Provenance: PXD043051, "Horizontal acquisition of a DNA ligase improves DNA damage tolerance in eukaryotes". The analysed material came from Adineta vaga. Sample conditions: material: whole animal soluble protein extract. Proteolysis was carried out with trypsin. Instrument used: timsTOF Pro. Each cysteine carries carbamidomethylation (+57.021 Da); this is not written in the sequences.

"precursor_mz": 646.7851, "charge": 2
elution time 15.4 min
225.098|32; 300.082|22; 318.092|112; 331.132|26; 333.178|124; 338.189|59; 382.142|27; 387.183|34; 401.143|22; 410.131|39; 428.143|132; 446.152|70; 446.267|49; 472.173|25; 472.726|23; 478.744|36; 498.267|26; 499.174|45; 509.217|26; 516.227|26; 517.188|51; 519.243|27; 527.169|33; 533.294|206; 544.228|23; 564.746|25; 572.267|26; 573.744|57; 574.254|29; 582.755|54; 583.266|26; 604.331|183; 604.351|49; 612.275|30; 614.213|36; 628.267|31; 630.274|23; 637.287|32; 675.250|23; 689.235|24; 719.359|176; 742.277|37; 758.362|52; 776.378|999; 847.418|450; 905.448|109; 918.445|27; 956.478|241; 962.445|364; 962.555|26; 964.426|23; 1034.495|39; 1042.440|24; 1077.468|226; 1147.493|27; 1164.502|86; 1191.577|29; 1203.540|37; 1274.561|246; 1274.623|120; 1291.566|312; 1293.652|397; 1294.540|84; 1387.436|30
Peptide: GASDDAGDASLGEK
P(correct): 0.99
PTMs: none
Formula: C50H81N15O25
Error: +2.2 ppm
Explained intensity: 56%
Bond coverage: 9 of 13
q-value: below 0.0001
Precursor neutral mass: 1291.556 Da
Marked peaks: 300.082: internal-SDD-H2O, 318.092: internal-SDD, 333.178: y3+, 428.143: b5-H2O+, 446.152: b5+, 499.174: b6-H2O+, 517.188: b6+, 533.294: y5+, 573.744: y12-H2O++, 582.755: y12++, 604.331: y6+, 689.235: b8+, 719.359: y7+, 758.362: y8-H2O+, 776.378: y8+, 847.418: y9+, 962.445: y10+, 1077.468: y11+, 1164.502: y12+